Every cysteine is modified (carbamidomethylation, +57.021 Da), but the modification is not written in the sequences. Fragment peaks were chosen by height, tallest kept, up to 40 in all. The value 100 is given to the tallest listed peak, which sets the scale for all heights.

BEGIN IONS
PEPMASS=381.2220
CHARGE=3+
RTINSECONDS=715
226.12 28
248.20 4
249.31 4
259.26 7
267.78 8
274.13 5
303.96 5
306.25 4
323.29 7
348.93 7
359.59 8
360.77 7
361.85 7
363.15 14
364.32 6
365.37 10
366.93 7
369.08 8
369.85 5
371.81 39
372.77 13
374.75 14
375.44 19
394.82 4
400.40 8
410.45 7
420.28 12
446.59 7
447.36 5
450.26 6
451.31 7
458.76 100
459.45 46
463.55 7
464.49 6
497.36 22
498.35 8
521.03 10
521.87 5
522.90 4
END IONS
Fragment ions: [(400.40, "y3 +PRK"), (497.36, "y4 +P"), (458.76, "y8^2"), (226.12, "b2 +QP"), (420.28, "b4 +PP"), (371.81, "b7^2 +PQP"), (375.44, "precursor-18^3")]
Candidate peptides:
- QPPPPQPPRK	98%
PTMs: none
Molecular formula: C52H84N16O13
Precursor error: +3.3 ppm
Bonds covered: 4 of 9
Precursor neutral mass: 1140.644 Da
Residues the ladder does not order: Q1-P2, P5-Q6, P8-K10

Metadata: Synthetic tryptic peptides representing human proteins were made in pools of about 1,000 peptides and measured by LC-MS/MS. Runs differ by peptide pool and by fragmentation method (HCD, CID, ETD, EThCD), to build a spectral library for deep-learning spectrum prediction. Sample conditions: run type: standard; material: synthetic tryptic peptide pool. The spectra come from Orbitrap Fusion ETD, and fragmentation was by CID. MS2 resolution: low (0.5 m/z tolerance). The sample consists of synthetic peptides.